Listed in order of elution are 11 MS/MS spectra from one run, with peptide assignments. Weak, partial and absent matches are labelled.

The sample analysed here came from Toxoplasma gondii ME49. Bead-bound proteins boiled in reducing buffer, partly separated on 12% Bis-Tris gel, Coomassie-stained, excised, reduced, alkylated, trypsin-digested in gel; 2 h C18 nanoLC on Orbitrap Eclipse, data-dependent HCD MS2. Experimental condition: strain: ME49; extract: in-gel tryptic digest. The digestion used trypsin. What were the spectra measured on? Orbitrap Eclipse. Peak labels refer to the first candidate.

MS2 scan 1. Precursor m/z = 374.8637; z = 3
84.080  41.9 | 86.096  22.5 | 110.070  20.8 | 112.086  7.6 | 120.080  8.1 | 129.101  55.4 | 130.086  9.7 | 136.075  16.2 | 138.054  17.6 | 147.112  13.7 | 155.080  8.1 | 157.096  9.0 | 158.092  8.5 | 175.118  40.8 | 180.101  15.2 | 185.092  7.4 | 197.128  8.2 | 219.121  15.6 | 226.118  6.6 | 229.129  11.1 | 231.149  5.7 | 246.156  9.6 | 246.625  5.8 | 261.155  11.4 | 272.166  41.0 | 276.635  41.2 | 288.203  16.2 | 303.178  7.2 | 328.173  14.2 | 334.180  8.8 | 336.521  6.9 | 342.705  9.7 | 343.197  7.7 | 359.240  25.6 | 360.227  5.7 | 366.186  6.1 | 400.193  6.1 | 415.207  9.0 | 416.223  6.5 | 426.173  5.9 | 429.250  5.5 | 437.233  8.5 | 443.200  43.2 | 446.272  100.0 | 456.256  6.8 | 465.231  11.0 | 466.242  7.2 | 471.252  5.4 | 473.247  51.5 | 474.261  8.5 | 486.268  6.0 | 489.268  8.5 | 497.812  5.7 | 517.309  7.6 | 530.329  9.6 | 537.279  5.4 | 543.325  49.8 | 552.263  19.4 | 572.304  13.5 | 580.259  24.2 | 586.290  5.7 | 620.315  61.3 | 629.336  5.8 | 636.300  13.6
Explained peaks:
* 446.272 = y4
* 543.325 = y5
* 443.200 = b4
* 272.166 = y5^2
* 175.118 = y1
* 359.240 = y3
* 580.259 = b5
* 86.096 = Imm-L/I
* 110.070 = Imm-H
* 552.263 = a5
* 328.173 = GNR internal
* 229.129 = y2-17
* 465.231 = GNRH internal
* 246.156 = y2
* 415.207 = a4
* 158.092 = y1-17
* 112.086 = Imm-R-17
* 336.521 = y9^3
* 426.173 = b4-17
* 429.250 = y4-17
Sequences that fit:
* DGNRHPSLAR - firm
Cleavages seen: 7 of 9
Protein: Transmembrane protein (TGME49_222300, S8GU09)
Precursor neutral mass: 1121.569 Da
Order not fixed by the main ion series: G2-R4

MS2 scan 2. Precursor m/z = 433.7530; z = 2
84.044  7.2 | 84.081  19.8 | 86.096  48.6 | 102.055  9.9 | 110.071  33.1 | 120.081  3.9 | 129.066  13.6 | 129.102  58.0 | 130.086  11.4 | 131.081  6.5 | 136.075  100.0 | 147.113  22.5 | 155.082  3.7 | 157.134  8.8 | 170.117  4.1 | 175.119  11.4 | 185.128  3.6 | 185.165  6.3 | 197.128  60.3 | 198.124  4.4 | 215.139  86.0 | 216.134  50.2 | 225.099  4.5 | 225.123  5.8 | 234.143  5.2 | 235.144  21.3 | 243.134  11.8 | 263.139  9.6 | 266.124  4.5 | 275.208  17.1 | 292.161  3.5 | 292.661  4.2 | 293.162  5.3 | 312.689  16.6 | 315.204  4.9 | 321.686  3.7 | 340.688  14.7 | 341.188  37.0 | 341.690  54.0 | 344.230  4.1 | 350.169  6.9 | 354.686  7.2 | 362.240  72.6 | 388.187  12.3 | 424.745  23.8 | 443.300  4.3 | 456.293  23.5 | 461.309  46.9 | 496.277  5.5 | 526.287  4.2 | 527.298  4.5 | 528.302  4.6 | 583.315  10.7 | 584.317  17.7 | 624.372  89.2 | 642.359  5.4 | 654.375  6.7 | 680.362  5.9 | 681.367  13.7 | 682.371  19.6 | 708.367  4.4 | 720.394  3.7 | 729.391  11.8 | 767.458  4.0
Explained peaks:
* 136.075 = Imm-Y
* 624.372 = y5
* 215.139 = a2
* 362.240 = y3
* 129.102 = y1-18
* 216.134 = SK internal
* 86.096 = Imm-L/I
* 461.309 = y4
* 424.745 = precursor-18^2
* 147.113 = y1
* 235.144 = YV-28 internal
* 84.081 = Imm-K-17
* 275.208 = y2
* 312.689 = y5^2
* 388.187 = b3-18
* 243.134 = b2
* 130.086 = y1-17
* 102.055 = a1
* 263.139 = YV internal
* 84.044 = Imm-E-18
* 350.169 = YVS internal
* 225.123 = b2-18
* 315.204 = VSK internal
* 198.124 = SK-18 internal
* 443.300 = y4-18
* 344.230 = y3-18
* 720.394 = b6
Sequences that fit:
* EIYVSKK - firm
Cleavages seen: 5 of 6
Protein: Alveolin domain containing intermediate filament IMC3 (ALV3, A0A125YIN2)
Precursor neutral mass: 865.491 Da
Order not fixed by the main ion series: E1-I2

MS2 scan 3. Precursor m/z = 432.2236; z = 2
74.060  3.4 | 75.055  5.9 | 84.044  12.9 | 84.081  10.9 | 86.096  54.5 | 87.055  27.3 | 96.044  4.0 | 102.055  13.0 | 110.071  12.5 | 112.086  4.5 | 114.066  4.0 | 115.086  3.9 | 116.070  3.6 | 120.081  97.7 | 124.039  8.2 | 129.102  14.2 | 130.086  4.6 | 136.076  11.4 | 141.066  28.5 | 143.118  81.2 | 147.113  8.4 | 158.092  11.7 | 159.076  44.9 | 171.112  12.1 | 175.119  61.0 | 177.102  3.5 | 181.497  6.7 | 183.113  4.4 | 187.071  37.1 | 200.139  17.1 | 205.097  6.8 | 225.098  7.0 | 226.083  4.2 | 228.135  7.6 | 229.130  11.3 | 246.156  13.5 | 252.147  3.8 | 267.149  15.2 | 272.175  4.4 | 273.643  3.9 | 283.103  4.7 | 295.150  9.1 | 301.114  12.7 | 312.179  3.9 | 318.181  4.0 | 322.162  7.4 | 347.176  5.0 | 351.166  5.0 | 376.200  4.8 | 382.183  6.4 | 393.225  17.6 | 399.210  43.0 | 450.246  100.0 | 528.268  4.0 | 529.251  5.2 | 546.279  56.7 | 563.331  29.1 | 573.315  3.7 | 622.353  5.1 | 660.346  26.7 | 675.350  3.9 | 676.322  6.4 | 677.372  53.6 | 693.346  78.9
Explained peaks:
* 450.246 = y4
* 120.081 = Imm-F
* 175.119 = y1
* 86.096 = Imm-L/I
* 677.372 = y6
* 159.076 = a2
* 187.071 = b2
* 563.331 = y5
* 87.055 = Imm-N
* 660.346 = y6-17
* 393.225 = y3
* 200.139 = NL-28 internal
* 246.156 = y2
* 102.055 = Imm-E
* 84.044 = Imm-E-18
* 301.114 = b3
* 158.092 = y1-17
* 229.130 = y2-17
* 228.135 = NL internal
* 205.097 = GF internal
* 376.200 = y3-17
* 283.103 = b3-18
* 112.086 = Imm-R-17
* 177.102 = GF-28 internal
Sequences that fit:
* GENLGFAR - firm
Cleavages seen: 6 of 7
Protein: Pre-rRNA processing protein (TGME49_225125, S8GF05)
Precursor neutral mass: 862.433 Da
Order not fixed by the main ion series: G1-E2
Likely also present: GIFFSHR [z=2] - b2 171.112, y2 312.179, b3 318.181, y3 399.210, y4 546.279, y5 693.346

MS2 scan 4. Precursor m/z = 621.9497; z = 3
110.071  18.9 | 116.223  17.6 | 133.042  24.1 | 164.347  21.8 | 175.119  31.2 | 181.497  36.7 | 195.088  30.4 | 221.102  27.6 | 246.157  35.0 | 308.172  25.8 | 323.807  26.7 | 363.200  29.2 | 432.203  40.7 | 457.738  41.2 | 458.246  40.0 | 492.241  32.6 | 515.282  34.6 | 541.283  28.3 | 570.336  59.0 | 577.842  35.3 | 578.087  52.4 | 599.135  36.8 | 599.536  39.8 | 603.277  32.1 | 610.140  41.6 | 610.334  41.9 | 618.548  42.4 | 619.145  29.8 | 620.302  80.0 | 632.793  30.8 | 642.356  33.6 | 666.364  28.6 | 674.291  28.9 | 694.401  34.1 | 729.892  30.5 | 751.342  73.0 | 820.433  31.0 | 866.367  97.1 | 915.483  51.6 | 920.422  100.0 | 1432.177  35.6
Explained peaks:
* 866.367 = y7
* 620.302 = y5
* 751.342 = y6
* 492.241 = y4
* 603.277 = y5-17
* 175.119 = y1
* 820.433 = b9-18
* 195.088 = b2
* 363.200 = y3
* 308.172 = b3
* 133.042 = Imm-C(cam)
* 110.071 = Imm-H
Sequences that fit:
* GHLLTTAGSC(+57.02)DMQETSR - firm
Cleavages seen: 8 of 16
Protein: PHD-finger domain-containing protein (TGME49_224260, S8EU48)
Precursor neutral mass: 1862.827 Da
Order not fixed by the main ion series: G1-H2, L4-C10, T15-S16

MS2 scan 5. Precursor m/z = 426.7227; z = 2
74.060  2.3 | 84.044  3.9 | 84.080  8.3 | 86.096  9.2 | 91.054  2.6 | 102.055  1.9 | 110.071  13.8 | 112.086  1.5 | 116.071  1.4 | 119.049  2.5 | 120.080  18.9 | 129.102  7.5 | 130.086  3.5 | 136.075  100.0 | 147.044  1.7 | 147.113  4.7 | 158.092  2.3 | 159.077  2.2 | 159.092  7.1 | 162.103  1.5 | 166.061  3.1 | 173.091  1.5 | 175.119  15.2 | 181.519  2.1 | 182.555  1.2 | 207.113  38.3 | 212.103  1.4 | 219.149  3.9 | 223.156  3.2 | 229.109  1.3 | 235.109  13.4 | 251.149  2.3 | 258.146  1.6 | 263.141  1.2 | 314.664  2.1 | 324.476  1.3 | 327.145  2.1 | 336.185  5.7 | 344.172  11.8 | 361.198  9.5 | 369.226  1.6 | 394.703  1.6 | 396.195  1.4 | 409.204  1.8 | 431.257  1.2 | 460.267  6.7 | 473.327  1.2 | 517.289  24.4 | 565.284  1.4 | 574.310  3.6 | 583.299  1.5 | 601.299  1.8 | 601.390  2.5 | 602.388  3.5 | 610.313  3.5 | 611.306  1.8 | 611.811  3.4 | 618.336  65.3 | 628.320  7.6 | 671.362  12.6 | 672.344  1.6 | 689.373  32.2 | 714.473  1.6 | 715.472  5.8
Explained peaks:
* 136.075 = Imm-Y
* 618.336 = y5
* 207.113 = a2
* 689.373 = y6
* 517.289 = y4
* 175.119 = y1
* 235.109 = b2
* 671.362 = y6-18
* 344.172 = y2-17
* 361.198 = y2
* 159.092 = Imm-W
* 460.267 = y3
* 336.185 = y6-18^2
* 158.092 = y1-17
* 74.060 = Imm-T
* 159.077 = TG internal
* 672.344 = y6-17
* 258.146 = TGV internal
* 112.086 = Imm-R-17
* 173.091 = AT internal
Sequences that fit:
* YATGVWR - firm
Cleavages seen: 6 of 6
Protein: Lipase (TGME49_262400, S8F4M1)
Precursor neutral mass: 851.431 Da
Order not fixed by the main ion series: none

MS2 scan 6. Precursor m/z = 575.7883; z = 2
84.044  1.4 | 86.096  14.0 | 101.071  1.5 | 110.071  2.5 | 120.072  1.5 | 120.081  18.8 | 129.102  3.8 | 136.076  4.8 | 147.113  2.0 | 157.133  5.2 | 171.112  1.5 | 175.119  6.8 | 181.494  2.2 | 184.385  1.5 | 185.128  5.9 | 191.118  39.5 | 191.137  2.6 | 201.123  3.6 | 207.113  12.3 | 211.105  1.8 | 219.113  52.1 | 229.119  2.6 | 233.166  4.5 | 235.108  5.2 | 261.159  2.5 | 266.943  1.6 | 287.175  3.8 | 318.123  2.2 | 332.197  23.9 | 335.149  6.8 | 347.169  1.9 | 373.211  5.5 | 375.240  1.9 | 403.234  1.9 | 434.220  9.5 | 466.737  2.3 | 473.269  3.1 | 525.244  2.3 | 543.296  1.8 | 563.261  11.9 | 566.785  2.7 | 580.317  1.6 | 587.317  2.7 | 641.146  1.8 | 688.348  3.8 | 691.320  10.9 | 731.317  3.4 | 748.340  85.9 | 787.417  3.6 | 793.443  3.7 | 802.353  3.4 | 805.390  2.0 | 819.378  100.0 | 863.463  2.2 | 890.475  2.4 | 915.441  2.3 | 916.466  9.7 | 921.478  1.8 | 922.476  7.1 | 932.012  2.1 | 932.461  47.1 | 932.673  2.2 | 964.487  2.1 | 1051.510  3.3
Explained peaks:
* 819.378 = y7
* 748.340 = y6
* 219.113 = b2
* 932.461 = y8
* 191.118 = a2
* 332.197 = b3
* 120.081 = Imm-F
* 86.096 = Imm-L/I
* 563.261 = y4
* 691.320 = y5
* 434.220 = y3
* 175.119 = y1
* 335.149 = y2
* 185.128 = LA internal
* 157.133 = LA-28 internal
* 233.166 = FL-28 internal
* 201.123 = EV-28 internal
* 731.317 = y6-17
* 802.353 = y7-17
* 566.785 = precursor-18^2
* 229.119 = EV internal
* 261.159 = FL internal
* 466.737 = y8^2
* 915.441 = y8-17
* 318.123 = y2-17
* 403.234 = b4
* 375.240 = a4
* 101.071 = Imm-Q
* 84.044 = Imm-E-18
Sequences that fit:
* AFLAGQEVC(+57.02)R - firm
Cleavages seen: 8 of 9
Protein: Heat shock protein 101, putative (TGME49_257990, S8GLC5)
Precursor neutral mass: 1149.562 Da
Order not fixed by the main ion series: A1-F2
Likely also present: AYEVLSDPEK [z=2] - y1 147.113, b2 235.108, y3 373.211, y6 688.348, y7 787.417, y8 916.466

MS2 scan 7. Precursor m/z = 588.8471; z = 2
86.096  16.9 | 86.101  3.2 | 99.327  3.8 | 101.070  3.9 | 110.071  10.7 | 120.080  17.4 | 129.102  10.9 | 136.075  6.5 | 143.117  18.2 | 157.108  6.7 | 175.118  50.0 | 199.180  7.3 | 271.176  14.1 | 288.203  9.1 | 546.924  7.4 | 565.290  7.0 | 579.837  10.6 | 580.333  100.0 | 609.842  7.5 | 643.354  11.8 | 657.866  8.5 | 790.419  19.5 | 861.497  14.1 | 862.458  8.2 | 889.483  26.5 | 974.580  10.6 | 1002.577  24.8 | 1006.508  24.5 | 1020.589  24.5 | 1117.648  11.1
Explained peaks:
* 580.333 = precursor-17^2
* 175.118 = y1
* 889.483 = b8
* 1002.577 = b9
* 1020.589 = y9
* 790.419 = b7
* 120.080 = Imm-F
* 86.096 = Imm-L/I
* 271.176 = y2-17
* 861.497 = a8
* 643.354 = b6
* 974.580 = a9
* 579.837 = precursor-18^2
* 288.203 = y2
* 157.108 = y1-18
* 101.070 = Imm-Q
Sequences that fit:
* RSQASIFVLR - firm
Cleavages seen: 5 of 9
Protein: Uncharacterized protein (TGME49_255160, S8F0C2)
Precursor neutral mass: 1175.680 Da
Order not fixed by the main ion series: S2-I6

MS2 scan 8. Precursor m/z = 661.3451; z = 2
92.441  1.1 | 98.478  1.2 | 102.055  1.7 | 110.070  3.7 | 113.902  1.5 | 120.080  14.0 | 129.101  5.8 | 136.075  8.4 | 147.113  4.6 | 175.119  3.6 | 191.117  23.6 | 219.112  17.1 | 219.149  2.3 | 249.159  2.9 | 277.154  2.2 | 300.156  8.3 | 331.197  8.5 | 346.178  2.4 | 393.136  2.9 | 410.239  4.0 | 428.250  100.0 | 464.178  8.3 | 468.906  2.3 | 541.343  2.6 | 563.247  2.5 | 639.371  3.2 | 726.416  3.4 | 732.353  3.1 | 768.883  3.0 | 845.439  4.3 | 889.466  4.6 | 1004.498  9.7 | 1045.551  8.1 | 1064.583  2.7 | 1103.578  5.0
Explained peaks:
* 428.250 = y4
* 191.117 = a2
* 219.112 = b2
* 120.080 = Imm-F
* 1004.498 = y9
* 331.197 = y3
* 136.075 = Imm-Y
* 464.178 = DYNA internal
* 129.101 = y1-18
* 1103.578 = y10
* 889.466 = y8
* 147.113 = y1
* 410.239 = y4-18
* 726.416 = y7
* 541.343 = y5
Sequences that fit:
* AFVDYNAIPPSK - firm
Cleavages seen: 8 of 11
Protein: Peptidase M16, alpha subunit, putative (TGME49_202680, S8GED8)
Precursor neutral mass: 1320.676 Da
Order not fixed by the main ion series: A1-F2, N6-A7, P10-S11

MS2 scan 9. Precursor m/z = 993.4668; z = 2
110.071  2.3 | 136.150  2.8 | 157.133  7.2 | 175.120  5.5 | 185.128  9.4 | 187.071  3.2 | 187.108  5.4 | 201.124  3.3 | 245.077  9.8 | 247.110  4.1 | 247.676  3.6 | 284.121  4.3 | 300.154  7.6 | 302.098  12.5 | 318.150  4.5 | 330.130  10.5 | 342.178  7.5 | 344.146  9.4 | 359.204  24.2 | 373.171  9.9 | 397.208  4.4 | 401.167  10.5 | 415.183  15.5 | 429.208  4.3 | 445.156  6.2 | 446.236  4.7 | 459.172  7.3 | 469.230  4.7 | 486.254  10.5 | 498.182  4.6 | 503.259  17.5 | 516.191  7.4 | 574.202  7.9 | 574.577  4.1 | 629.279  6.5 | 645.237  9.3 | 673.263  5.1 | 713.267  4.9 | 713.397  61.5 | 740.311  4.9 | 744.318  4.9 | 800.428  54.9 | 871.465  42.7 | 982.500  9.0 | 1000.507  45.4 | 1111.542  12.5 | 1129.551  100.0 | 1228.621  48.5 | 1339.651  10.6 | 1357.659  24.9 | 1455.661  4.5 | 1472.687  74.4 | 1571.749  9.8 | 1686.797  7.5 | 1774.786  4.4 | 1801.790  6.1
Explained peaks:
* 1129.551 = y11
* 1472.687 = y14
* 713.397 = y7
* 800.428 = y8
* 1228.621 = y12
* 1000.507 = y10
* 871.465 = y9
* 1357.659 = y13
* 359.204 = y3
* 503.259 = y5
* 415.183 = b4
* 1111.542 = y11-18
* 302.098 = ADD internal
* 1339.651 = y13-18
* 330.130 = DDV internal
* 401.167 = ADDV internal
* 1571.749 = y15
* 245.077 = DE internal
* 185.128 = b2
* 344.146 = VDE internal
* 982.500 = y10-18
* 300.154 = b3
* 1686.797 = y16
* 342.178 = y3-17
* 459.172 = DVDE internal
* 157.133 = a2
* 629.279 = b6
* 445.156 = DDVD internal
* 175.120 = y1
* 740.311 = b7-18
* 446.236 = y4
* 1455.661 = y14-17
* 429.208 = y4-17
* 187.071 = AD internal
Sequences that fit:
* IADDVDEVEEASPLGSPSR - firm
Cleavages seen: 15 of 18
Protein: Kinesin heavy chain, putative (TGME49_273560, A0A125YU28)
Precursor neutral mass: 1984.919 Da
Order not fixed by the main ion series: I1-A2, P13-L14, P17-S18

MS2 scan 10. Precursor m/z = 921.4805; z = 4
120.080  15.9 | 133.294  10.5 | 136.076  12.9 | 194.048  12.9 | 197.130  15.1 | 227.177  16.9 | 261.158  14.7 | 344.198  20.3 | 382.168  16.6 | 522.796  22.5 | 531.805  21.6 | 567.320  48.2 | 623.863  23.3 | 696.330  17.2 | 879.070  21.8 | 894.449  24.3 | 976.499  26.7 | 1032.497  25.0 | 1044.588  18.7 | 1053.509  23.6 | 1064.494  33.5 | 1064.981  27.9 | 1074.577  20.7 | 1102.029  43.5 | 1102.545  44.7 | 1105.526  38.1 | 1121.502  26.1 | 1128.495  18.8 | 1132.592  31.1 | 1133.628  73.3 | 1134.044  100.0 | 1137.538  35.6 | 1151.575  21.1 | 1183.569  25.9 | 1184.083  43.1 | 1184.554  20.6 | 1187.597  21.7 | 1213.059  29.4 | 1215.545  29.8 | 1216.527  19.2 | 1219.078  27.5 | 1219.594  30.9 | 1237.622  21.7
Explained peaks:
* 1134.044 = y22^2
* 1133.628 = b12
* 567.320 = b12^2
* 1105.526 = y21^2
* 1219.078 = y24^2
* 976.499 = y19^2
* 1183.569 = y23^2
* 1032.497 = y20-17^2
* 623.863 = b13^2
* 522.796 = b11-18^2
* 1237.622 = b26-17^2
* 531.805 = b11^2
* 1151.575 = y23-64^2
* 1044.588 = b11-18
* 227.177 = b2
Sequences that fit:
* ILEAVHGALSAALAVGEETGEKEGGTGEKDLSLGM(+15.99)VK - tentative
Precursor neutral mass: 3681.893 Da

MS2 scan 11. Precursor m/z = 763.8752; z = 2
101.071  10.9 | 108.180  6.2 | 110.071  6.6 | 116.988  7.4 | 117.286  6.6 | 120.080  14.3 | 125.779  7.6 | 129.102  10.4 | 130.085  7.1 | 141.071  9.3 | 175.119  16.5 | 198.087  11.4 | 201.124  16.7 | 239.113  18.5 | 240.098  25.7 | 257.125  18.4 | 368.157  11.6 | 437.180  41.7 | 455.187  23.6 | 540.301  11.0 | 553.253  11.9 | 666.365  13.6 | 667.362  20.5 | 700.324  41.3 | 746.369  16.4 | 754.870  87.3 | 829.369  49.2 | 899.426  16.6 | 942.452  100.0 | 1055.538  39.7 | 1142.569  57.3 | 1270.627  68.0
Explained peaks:
* 942.452 = y7
* 754.870 = precursor-18^2
* 1270.627 = y10
* 1142.569 = y9
* 829.369 = y6
* 700.324 = y5
* 1055.538 = y8
* 240.098 = b2-17
* 455.187 = b4-17
* 239.113 = b2-18
* 257.125 = b2
* 201.124 = SI internal
* 175.119 = y1
* 120.080 = Imm-F
* 553.253 = y4
* 368.157 = b3-17
* 101.071 = a1
Sequences that fit:
* QQQSILEFFC(+57.02)AR - firm
Cleavages seen: 8 of 11
Protein: SWI2/SNF2-containing PHD finger protein (TGME49_236970, S8EW83)
Precursor neutral mass: 1525.736 Da
Order not fixed by the main ion series: F9-A11